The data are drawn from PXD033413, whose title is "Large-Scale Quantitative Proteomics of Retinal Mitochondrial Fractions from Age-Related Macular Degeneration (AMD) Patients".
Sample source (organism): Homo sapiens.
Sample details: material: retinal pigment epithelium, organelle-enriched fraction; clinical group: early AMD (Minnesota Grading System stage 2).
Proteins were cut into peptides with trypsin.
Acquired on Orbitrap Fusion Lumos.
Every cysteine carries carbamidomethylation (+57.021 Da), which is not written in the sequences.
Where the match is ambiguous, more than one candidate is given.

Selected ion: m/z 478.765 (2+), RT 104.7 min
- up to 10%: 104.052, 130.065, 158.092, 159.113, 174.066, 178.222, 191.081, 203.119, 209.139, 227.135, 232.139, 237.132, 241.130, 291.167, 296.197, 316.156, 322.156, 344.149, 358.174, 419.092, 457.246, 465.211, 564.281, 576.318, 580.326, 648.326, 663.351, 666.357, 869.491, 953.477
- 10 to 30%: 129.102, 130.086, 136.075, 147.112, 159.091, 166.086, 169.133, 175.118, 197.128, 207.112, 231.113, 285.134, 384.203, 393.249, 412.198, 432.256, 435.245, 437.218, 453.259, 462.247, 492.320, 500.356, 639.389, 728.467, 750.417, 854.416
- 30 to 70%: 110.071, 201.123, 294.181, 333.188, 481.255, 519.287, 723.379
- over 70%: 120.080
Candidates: {"SFT(-18.01)FVVFK": "70%", "S(-18.01)FTFVVFK": "15%"}
Species: Homo sapiens; Neutral mass: 955.515 Da
Annotated peaks for the first candidate: 120.080 imm. F | 129.102 y1-H2O | 130.086 y1-NH3 | 147.112 y1 | 207.112 a2 | 294.181 y2 | 393.249 y3 | 435.245 y7++ | 437.218 a4 | 465.211 b4 | 492.320 y4 | 564.281 b5 | 639.389 y5 | 663.351 b6 | 869.491 y7